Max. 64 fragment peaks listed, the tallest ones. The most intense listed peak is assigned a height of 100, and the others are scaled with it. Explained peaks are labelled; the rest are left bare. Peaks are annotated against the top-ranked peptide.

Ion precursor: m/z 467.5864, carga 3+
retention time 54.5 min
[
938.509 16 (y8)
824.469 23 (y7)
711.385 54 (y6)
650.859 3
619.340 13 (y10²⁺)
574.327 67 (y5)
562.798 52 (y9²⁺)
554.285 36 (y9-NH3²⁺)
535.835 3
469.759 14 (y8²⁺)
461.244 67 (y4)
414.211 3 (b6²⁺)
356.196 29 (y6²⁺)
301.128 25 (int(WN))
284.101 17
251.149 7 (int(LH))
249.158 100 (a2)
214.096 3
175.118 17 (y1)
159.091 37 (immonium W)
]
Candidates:
  YLWNLHLGTQR, secure
Elemental formula: C65H97N19O16; Mass error: +0.9 ppm; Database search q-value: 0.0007; Precursor neutral mass: 1399.737 Da; Order not fixed by the main ion series: G8-Q10

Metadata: Conditions of this sample: organism: Homo sapiens; material: dental calculus (archaeological); extract: SP3 protein extraction, trypsin digest. Cleavage enzyme: trypsin. For these measurements the instrument was Q Exactive.